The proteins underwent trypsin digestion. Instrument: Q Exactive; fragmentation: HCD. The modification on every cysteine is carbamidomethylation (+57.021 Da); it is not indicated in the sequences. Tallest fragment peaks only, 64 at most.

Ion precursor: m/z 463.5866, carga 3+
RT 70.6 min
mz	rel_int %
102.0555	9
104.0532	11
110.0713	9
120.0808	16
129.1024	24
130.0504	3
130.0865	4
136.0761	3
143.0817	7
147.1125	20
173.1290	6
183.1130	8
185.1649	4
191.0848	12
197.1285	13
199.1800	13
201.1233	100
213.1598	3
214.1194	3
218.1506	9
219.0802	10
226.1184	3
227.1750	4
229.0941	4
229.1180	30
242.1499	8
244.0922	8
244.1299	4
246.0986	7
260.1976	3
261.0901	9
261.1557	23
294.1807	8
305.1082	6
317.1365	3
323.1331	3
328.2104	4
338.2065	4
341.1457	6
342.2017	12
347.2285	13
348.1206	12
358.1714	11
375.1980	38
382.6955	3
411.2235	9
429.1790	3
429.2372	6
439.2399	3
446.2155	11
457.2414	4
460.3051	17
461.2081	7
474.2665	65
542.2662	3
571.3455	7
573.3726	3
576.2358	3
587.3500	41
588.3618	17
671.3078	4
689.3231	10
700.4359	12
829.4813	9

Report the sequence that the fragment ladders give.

The precursor's neutral mass is 1387.738 Da, given m/z 463.5866 and charge 3+.

y ions, from the C-terminus, starting at water plus a proton (19.018):
y1 147.1125: +128.0947 = K
y2 261.1557: +114.0432 = N
y3 375.1980: +114.0423 = N
y4 474.2665: +99.0685 = V
y5 587.3500: +113.0835 = L/I
y6 700.4359: +113.0859 = L/I
y7 829.4813: +129.0454 = E
The gap from the last y ion to the whole peptide (MH+) is 559.26, which corresponds to a stretch that the mass alone does not identify

The b-ion series, read from the N-terminus, with a start of 1.007 (one proton):
b2 229.1180: +228.1107 = a gap that fits D + L/I, or E + V, or M + P (order open)
b3 342.2017: +113.0837 = L/I
b4 429.2372: +87.0355 = S
b6 689.3231: +260.0859 = a gap that fits E + M (order open)

The complement of y 829.4813 lies 131.03 from b 429.2372: M

Combined: <228.1107>LSMELLVNNK. These steps give only the mass of each gap. L is written for L/I.

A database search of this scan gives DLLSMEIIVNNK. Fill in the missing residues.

228.1107 = DL (calculated 228.111)
Its calculated mass is 1387.738 Da, and the precursor gives 1387.738.

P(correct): 99%
Assignments: 147.1125 [y1+], 261.1557 [y2+], 375.1980 [y3+], 474.2665 [y4+], 587.3500 [y5+], 294.1807 [y5++], 700.4359 [y6+], 829.4813 [y7+], 229.1180 [b2+], 342.2017 [b3+], 429.2372 [b4+], 689.3231 [b6+], 129.1024 [y1-H2O+], 130.0865 [y1-NH3+], 244.1299 [y2-NH3+], 358.1714 [y3-NH3+], 457.2414 [y4-NH3+], 411.2235 [b4-H2O+], 542.2662 [b5-H2O+], 671.3078 [b6-H2O+], 201.1233 [a2+], 185.1649 [IV-CO internal], 191.0848 [SM-CO internal], 199.1800 [LL-CO internal], 213.1598 [IV internal], 214.1194 [VN internal], 219.0802 [SM internal], 227.1750 [LL internal], 229.0941 [NN internal], 261.0901 [ME internal], 348.1206 [SME internal], 461.2081 [LSME internal], 102.0555 [immonium E], 104.0532 [immonium M]